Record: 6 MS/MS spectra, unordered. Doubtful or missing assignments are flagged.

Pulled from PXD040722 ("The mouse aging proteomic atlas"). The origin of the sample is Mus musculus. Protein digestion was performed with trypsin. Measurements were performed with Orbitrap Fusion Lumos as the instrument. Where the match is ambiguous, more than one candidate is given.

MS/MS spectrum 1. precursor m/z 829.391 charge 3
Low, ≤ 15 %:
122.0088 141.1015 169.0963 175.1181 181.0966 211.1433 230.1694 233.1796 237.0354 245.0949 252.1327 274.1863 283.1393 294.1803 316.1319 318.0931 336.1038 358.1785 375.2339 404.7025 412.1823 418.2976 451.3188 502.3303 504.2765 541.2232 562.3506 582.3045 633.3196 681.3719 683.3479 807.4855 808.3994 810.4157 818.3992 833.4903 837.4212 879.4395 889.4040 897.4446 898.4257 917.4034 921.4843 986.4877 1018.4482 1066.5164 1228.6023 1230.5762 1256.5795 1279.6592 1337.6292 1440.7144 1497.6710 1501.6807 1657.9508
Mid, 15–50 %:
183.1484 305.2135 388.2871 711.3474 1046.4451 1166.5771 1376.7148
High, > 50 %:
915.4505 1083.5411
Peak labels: {"a(1)": 122.0088, "int(PA-CO)": 141.1015, "int(PA)": 169.0963, "y(1)": 175.1181, "int(PI-CO)": 183.1484, "int(PI)": 211.1433, "b(2)": 237.0354, "int(M[+15.9949]P)": 245.0949, "y(2)": 274.1863, "int(PGQ)": 283.1393, "intact tag": 305.2135, "int(M[+15.9949]PA)": 316.1319, "b(3)-H2O": 318.0931, "b(3)": 336.1038, "int(PIM[+15.9949])": 358.1785, "y(3)": 375.2339, "int(PGQE)": 412.1823, "y(4)": 504.2765, "int(PGQEE)": 541.2232, "int(K[+304.2071]E)": 562.3506, "int(C[+45.9877]K[+304.2071])": 582.3045, "y(5)": 633.3196, "int(VC[+45.9877]K[+304.2071])": 681.3719, "int(C[+45.9877]K[+304.2071]E)": 711.3474, "int(C[+45.9877]K[+304.2071]EP)": 808.3994, "int(VC[+45.9877]K[+304.2071]E)": 810.4157, "y(7)": 818.3992, "a(5)": 889.4040, "y(8)-H2O": 897.4446, "y(8)-NH3": 898.4257, "y(8)": 915.4505, "b(5)": 917.4034, "y(9)": 986.4877, "a(6)": 1018.4482, "b(6)": 1046.4451, "y(10)-NH3": 1066.5164, "y(10)": 1083.5411, "y(11)-CH4SO": 1166.5771, "y(11)": 1230.5762, "b(8)": 1256.5795, "y(12)-CH4SO": 1279.6592, "y(13)-CH4SO": 1376.7148, "y(13)": 1440.7144}
Peptide: C[+45.9877]SVC[+45.9877]K[+304.2071]EPIM[+15.9949]PAPGQEETVR [good]
Species: Mus musculus

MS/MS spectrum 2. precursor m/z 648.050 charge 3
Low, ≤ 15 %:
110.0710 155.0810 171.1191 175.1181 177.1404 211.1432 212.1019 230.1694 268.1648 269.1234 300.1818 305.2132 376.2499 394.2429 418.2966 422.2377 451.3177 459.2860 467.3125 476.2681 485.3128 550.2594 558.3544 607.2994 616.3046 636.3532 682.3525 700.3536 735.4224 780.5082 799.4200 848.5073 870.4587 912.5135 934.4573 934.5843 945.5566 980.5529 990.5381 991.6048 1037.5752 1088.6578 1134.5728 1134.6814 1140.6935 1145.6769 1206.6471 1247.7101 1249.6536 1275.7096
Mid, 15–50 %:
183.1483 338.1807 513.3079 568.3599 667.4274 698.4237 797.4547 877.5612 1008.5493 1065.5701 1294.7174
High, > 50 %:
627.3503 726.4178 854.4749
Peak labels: nothing assigned
Peptide: no confident match

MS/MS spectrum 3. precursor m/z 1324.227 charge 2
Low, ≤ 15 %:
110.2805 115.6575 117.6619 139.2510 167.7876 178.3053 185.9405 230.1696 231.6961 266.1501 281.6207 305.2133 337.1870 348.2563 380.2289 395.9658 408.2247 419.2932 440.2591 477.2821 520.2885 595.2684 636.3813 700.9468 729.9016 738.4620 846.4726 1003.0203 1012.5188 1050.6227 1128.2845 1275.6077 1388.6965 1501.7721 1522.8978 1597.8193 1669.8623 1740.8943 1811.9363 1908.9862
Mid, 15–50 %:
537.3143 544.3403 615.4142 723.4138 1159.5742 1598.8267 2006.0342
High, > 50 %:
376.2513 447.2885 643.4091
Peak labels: {"int(PPA)": 266.1501, "intact tag": 305.2133, "int(PPAA)": 337.1870, "a(1)": 348.2563, "b(1)": 376.2513, "int(PPAAA)": 408.2247, "a(2)": 419.2932, "y(4)": 440.2591, "b(2)": 447.2885, "y(5)-NH3": 520.2885, "y(5)": 537.3143, "b(3)": 544.3403, "a(4)": 615.4142, "y(6)": 636.3813, "b(4)": 643.4091, "y(7)": 723.4138, "y(20)²⁺": 1003.0203, "b(9)": 1050.6227, "y(11)": 1159.5742, "y(15)": 1597.8193}
Peptide: (tmtpro)-AAPVPPAAAPLLDFSSDSVPPAPR [good]
Mods: a TMTpro tag on the N-terminus
Molecular formula: C115[13C]7H192N28[15N]2O35
Calculated monoisotopic mass: 2646.4342 Da
Species: Mus musculus
Residues the ladder does not order: P5-A9, P10-D13, F14-D17, P21-R24

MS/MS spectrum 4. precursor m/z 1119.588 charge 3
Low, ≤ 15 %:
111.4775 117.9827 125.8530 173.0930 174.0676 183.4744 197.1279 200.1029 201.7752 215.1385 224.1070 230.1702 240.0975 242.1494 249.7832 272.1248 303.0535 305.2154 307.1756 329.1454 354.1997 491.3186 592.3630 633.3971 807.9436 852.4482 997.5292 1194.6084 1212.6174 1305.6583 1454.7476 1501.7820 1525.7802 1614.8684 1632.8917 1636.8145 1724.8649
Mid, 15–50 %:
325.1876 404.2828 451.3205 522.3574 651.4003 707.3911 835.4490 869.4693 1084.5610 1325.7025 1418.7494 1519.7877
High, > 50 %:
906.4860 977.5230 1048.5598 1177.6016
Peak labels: {"int(LT-H2O)": 197.1279, "int(QA)": 200.1029, "int(LT)": 215.1385, "int(QL)": 242.1494, "int(AAE)": 272.1248, "intact tag": 305.2154, "int(AEQ)": 329.1454, "b(1)": 404.2828, "y(1)": 451.3205, "b(2)": 491.3186, "y(2)": 522.3574, "b(3)": 592.3630, "y(3)": 651.4003, "b(4)": 707.3911, "b(5)": 835.4490, "y(4)-NH3": 852.4482, "y(4)": 869.4693, "b(6)": 906.4860, "b(7)": 977.5230, "y(5)": 997.5292, "b(8)": 1048.5598, "y(6)": 1084.5610, "b(9)": 1177.6016, "y(7)-H2O": 1194.6084, "y(7)": 1212.6174, "b(10)": 1305.6583, "y(8)": 1325.7025, "b(11)": 1418.7494, "y(9)": 1454.7476, "b(12)-H2O": 1501.7820, "b(12)": 1519.7877, "y(10)": 1525.7802, "b(13)-H2O": 1614.8684, "b(13)": 1632.8917, "y(11)-NH3": 1636.8145, "y(12)": 1724.8649}
Peptide: (tmtpro)-VSTDQAAAEQLTLAQAELQSQW(diox)EAK(tmtpro) [good]
Mods: a TMTpro tag on the N-terminus, dioxidation on W22 and a TMTpro tag on K25
Molecular formula: C132[13C]14H236N34[15N]4O51
Calculated monoisotopic mass: 3355.7393 Da
Species: Mus musculus
Residues the ladder does not order: A14-Q15

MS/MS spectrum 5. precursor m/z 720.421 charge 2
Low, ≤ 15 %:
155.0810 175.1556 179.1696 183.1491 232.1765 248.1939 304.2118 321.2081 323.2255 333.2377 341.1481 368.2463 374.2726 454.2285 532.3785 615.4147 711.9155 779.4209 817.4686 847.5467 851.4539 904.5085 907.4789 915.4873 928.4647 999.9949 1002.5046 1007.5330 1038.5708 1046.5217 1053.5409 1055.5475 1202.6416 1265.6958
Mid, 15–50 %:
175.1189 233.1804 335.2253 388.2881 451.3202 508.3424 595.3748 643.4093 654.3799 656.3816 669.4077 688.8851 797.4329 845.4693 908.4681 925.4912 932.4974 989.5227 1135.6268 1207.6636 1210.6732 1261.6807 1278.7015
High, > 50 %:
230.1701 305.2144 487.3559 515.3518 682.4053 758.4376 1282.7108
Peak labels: {"intact tag": 305.2144, "a(1)": 374.2726, "y(1)": 451.3202, "a(2)": 487.3559, "y(2)": 508.3424, "b(2)": 515.3518, "y(3)": 595.3748, "a(3)": 615.4147, "b(3)": 643.4093, "y(4)": 682.4053, "b(4)": 758.4376, "y(5)-H2O": 779.4209, "y(5)": 797.4329, "a(5)": 817.4686, "b(5)": 845.4693, "a(6)": 904.5085, "y(6)-H2O": 907.4789, "y(6)-NH3": 908.4681, "y(6)": 925.4912, "b(6)": 932.4974, "b(7)": 989.5227, "y(7)": 1038.5708}
Peptide: (tmtpro)-PIQDSSGK(tmtpro) [firm]
Mods: a TMTpro tag on the N-terminus and a TMTpro tag on K8
Molecular formula: C50[13C]14H108N12[15N]4O20
Calculated monoisotopic mass: 1438.8277 Da
Species: Mus musculus
Residues the ladder does not order: none

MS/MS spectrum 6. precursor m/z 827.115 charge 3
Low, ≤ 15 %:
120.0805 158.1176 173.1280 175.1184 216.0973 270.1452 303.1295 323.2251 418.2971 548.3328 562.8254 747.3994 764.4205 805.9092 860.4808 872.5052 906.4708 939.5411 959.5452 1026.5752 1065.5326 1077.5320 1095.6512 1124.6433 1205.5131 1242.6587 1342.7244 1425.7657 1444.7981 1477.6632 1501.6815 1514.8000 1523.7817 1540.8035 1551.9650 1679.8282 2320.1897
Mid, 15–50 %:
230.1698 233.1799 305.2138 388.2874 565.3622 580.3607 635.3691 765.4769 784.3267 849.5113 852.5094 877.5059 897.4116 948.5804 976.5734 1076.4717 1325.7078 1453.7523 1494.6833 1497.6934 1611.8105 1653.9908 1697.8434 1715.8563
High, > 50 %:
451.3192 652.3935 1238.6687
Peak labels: {"Imm-F": 120.0805, "int(SQ)": 216.0973, "int(SQS)": 303.1295, "intact tag": 305.2138, "y(1)": 451.3192, "y(2)-NH3": 548.3328, "y(2)": 565.3622, "y(3)-NH3": 635.3691, "y(3)": 652.3935, "b(4)-NH3": 747.3994, "b(4)": 764.4205, "y(4)": 765.4769, "b(12)-NH3²⁺": 805.9092, "a(5)": 849.5113, "y(5)": 852.5094, "b(5)-NH3": 860.4808, "b(5)": 877.5059, "y(6)": 939.5411, "a(6)": 948.5804, "b(6)-NH3": 959.5452, "b(6)": 976.5734, "y(7)": 1026.5752, "b(8)": 1238.6687, "b(9)": 1325.7078, "a(10)": 1425.7657, "b(10)": 1453.7523, "b(11)": 1540.8035}
Peptide: (tmtpro)-RESSLVFDSQSSSISNK(tmtpro) [firm]
Mods: a TMTpro tag on the N-terminus and a TMTpro tag on K17
Molecular formula: C93[13C]14H177N25[15N]4O37
Calculated monoisotopic mass: 2478.3211 Da
Species: Mus musculus
Residues the ladder does not order: R1-S4, F7-D8